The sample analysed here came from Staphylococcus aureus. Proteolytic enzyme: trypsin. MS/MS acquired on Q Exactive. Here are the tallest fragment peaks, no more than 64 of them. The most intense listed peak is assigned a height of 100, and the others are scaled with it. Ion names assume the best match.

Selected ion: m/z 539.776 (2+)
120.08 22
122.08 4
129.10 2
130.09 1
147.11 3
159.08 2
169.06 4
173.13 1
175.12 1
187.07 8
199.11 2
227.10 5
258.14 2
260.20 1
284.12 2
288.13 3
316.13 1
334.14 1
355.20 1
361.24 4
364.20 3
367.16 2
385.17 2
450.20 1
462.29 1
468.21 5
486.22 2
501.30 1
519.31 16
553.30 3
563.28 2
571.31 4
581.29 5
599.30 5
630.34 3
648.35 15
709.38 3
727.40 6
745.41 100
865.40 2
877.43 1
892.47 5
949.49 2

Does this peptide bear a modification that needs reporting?
No reportable modification.

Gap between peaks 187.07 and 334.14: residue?
Peak-to-peak difference 147.07; matches phenylalanine (F), residue mass 147.07.

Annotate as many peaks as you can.
147.11,y1 +K
260.20,y2 +I
361.24,y3 +T
462.29,y4 +T
519.31,y5 +G
648.35,y6 +E
745.41,y7 +P
892.47,y8 +F
949.49,y9 +G
187.07,b2 +EG
334.14,b3 +F
129.10,y1-H2O
130.09,y1-NH3
501.30,y5-H2O
630.34,y6-H2O
727.40,y7-H2O
364.20,y7-H2O^2
169.06,b2-H2O
316.13,b3-H2O
159.08,a2
199.11,internal PE-CO
227.10,internal PE
284.12,internal PEG
385.17,internal PEGT
486.22,internal PEGTT
599.30,internal PEGTTI
120.08,immonium F

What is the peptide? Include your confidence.
EGFPEGTTIK, very high, 99%

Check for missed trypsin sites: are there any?
None present.

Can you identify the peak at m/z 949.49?
Ion y9 is the peak at m/z 949.49: the last 9 residues (GFPEGTTIK), charge 1+.

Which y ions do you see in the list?
y1, y2, y3, y4, y5, y6, y7, y8 and y9.

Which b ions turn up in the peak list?
b2 and b3.